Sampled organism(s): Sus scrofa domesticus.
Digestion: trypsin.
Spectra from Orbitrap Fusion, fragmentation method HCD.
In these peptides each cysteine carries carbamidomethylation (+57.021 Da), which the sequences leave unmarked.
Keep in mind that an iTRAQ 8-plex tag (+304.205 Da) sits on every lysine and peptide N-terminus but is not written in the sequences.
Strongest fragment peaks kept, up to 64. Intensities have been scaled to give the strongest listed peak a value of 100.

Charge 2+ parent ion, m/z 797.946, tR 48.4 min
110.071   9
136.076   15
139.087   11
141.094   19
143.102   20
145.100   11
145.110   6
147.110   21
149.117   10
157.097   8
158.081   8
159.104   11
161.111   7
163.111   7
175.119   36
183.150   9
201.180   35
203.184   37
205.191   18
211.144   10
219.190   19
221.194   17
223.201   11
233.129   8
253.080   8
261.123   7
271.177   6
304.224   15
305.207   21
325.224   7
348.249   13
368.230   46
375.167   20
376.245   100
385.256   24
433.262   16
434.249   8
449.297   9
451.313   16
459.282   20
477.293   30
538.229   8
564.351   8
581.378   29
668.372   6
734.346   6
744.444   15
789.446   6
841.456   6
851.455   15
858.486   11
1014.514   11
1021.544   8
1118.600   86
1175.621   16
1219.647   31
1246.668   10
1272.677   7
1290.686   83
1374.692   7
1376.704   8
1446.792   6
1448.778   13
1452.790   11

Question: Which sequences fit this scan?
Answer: ATPYNYPVPLR
P(correct): 0.99

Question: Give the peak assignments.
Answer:
| m/z | ion |
|---|---|
| 175.119 | y(1) |
| 385.256 | y(3) |
| 581.378 | y(5) |
| 744.444 | y(6) |
| 858.486 | y(7) |
| 1021.544 | y(8) |
| 1118.600 | y(9) |
| 1219.647 | y(10) |
| 376.245 | b(1) |
| 477.293 | b(2) |
| 851.455 | b(5) |
| 1014.514 | b(6) |
| 271.177 | y(2)-NH3 |
| 368.230 | y(3)-NH3 |
| 564.351 | y(5)-NH3 |
| 841.456 | y(7)-NH3 |
| 459.282 | b(2)-H2O |
| 1290.686 | b(9)-NH3 |
| 348.249 | a(1) |
| 449.297 | a(2) |
| 789.446 | precursor-NH3++ |
| 183.150 | internal PL-CO |
| 211.144 | internal PL |
| 233.129 | internal PY-CO |
| 261.123 | internal PY |
| 375.167 | internal PYN |
| 538.229 | internal PYNY |
| 734.346 | internal PYNYPV |
| 136.076 | imm. Y |

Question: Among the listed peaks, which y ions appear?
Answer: y1, y3, y5, y6, y7, y8, y9 and y10.